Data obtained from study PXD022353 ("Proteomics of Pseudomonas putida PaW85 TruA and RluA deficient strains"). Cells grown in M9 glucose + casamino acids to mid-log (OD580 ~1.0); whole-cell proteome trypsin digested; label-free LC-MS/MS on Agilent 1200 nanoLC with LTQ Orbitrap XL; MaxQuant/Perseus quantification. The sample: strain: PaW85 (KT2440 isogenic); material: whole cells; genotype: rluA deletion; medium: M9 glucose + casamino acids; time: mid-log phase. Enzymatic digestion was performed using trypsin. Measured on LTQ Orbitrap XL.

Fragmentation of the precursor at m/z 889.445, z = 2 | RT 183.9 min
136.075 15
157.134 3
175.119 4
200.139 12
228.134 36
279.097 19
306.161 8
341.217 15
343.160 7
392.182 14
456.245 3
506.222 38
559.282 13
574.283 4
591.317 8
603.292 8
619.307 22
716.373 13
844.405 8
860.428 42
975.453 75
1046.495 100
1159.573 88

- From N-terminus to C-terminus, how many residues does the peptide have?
  The peptide is 16 residues long.

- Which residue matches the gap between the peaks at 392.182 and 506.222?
  The spacing comes out at 114.040. That corresponds to asparagine (N), residue mass 114.043.

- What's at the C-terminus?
  Arginine [R].

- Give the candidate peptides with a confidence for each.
  YDINILAN[Deamidated]GSPAIEMR (0.99)

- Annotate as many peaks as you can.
  175.119 → y1
306.161 → y2
716.373 → y6
860.428 → y8
975.453 → y9
1046.495 → y10
279.097 → b2
392.182 → b3
506.222 → b4
619.307 → b5
1159.573 → b11
591.317 → a5
200.139 → int(IN-CO)
228.134 → int(IN)
341.217 → int(INI)
343.160 → int(DIN)
456.245 → int(DINI)
136.075 → imm Y

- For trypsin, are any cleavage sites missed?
  No site was missed.

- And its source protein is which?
  DNA polymerase I (polA, Q88RK6), residues 407 to 422.

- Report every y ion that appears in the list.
  y1, y2, y6, y8, y9 and y10.

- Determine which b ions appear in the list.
  b2, b3, b4, b5 and b11.